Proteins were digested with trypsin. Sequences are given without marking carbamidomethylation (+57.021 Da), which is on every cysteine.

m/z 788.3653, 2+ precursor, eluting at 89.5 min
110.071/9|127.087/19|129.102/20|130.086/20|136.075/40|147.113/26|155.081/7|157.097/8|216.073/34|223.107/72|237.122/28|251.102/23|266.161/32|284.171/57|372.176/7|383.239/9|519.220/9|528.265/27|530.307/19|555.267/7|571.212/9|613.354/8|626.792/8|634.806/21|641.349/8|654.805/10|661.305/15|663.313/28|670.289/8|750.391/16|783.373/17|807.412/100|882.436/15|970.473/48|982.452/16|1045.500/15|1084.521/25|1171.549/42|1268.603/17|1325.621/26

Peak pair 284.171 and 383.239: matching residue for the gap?
With a residue mass of 99.068, valine (V) matches the gap of 99.068.

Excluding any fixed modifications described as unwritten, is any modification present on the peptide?
None.

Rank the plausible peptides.
1. SYGPSNYGGYFVHK	firm, 99%

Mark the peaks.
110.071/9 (immonium H)|127.087/19 (GP-CO internal)|129.102/20 (y1-H2O)|130.086/20 (y1-NH3)|136.075/40 (immonium Y)|147.113/26 (y1)|155.081/7 (GP internal)|157.097/8 (unknown)|216.073/34 (unknown)|223.107/72 (a2)|237.122/28 (unknown)|251.102/23 (b2)|266.161/32 (y2-H2O)|284.171/57 (y2)|372.176/7 (unknown)|383.239/9 (y3)|519.220/9 (PSNYG internal)|528.265/27 (unknown)|530.307/19 (y4)|555.267/7 (unknown)|571.212/9 (unknown)|613.354/8 (unknown)|626.792/8 (unknown)|634.806/21 (y11^2)|641.349/8 (unknown)|654.805/10 (y12-NH3^2)|661.305/15 (unknown)|663.313/28 (y12^2)|670.289/8 (unknown)|750.391/16 (y6)|783.373/17 (unknown)|807.412/100 (y7)|882.436/15 (unknown)|970.473/48 (y8)|982.452/16 (unknown)|1045.500/15 (unknown)|1084.521/25 (y9)|1171.549/42 (y10)|1268.603/17 (y11)|1325.621/26 (y12)

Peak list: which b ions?
b2.

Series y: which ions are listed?
y1, y2, y3, y4, y6, y7, y8, y9, y10, y11 and y12.

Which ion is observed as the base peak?
Peak m/z 807.412 -> y7: the last 7 residues (GGYFVHK), charge 1+.

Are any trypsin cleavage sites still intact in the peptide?
It has none.